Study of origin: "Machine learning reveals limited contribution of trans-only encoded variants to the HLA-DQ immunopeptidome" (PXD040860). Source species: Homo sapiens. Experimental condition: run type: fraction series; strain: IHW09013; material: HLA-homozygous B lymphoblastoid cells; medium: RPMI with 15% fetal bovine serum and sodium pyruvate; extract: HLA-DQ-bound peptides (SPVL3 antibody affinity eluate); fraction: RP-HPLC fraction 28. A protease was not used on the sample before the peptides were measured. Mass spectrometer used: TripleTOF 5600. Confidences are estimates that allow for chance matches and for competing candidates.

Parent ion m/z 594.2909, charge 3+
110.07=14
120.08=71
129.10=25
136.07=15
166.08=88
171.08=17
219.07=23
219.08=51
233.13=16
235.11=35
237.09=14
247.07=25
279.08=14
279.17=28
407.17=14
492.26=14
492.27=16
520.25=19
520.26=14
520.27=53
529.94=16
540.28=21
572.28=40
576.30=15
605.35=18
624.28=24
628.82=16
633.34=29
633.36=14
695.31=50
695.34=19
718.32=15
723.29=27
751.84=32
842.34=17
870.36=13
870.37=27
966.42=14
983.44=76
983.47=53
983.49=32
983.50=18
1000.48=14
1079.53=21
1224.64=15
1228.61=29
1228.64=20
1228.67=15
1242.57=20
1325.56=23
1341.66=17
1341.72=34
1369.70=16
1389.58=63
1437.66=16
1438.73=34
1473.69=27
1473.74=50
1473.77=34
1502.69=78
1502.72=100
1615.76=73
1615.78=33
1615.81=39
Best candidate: DMPHNQFIKM[Oxidation]MIIF [0.60] / DMPHNQFIKMM[Oxidation]IIF [0.40]
The doubt is over which residue is modified.
Fragment annotation for the first candidate: 110.07 H immonium, 120.08 F immonium, 166.08 y1, 219.08 a2, 247.07 b2, 279.17 y2, 407.17 KM[Oxidation]M internal, 520.26 IKM[Oxidation]M internal, 624.28 PHNQF internal, 695.31 b11++, 723.29 b6, 751.84 b12++, 870.36 b7, 966.42 b8-NH3, 983.44 b8, 1389.58 b11, 1502.69 b12, 1615.78 b13